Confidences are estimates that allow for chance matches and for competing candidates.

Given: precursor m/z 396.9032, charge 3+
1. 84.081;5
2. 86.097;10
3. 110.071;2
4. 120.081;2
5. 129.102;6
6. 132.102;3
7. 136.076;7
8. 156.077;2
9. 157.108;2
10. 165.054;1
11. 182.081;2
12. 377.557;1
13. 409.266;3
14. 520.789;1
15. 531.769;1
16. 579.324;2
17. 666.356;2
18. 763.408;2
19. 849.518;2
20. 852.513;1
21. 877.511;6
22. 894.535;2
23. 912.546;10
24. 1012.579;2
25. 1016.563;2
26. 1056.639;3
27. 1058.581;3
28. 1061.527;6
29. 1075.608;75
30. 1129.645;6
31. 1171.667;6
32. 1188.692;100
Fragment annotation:
y1 132.102
y4 579.324
y5 666.356
y6 763.408
b2²⁺ 157.108
b7 894.535
b3-NH3 409.266
b7-NH3 877.511
b8-NH3²⁺ 520.789
parent 1188.692
Imm-L/I 86.097
Imm-Y 136.076
Candidates, best first:
  RRLPSQRYL (0.90)
PTMs: none; Chemical formula: C52H89N19O13; Calculated mass: 1187.6887 Da; Error: -0.8 ppm; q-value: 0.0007; Protein: DNA repair protein XRCC1 (XRCC1, P18887); Residues: 394-402; Taxon: Homo sapiens; Measured neutral mass: 1187.688 Da

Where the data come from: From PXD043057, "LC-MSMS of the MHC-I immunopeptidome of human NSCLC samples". The analysed material came from Homo sapiens. Sample details: material: lung tumor tissue; clinical group: non-small cell lung carcinoma; extract: MHC class I immunoprecipitation (W6/32), eluted peptides. Prep note: protease digestion skipped. Spectra were acquired on orbitrap.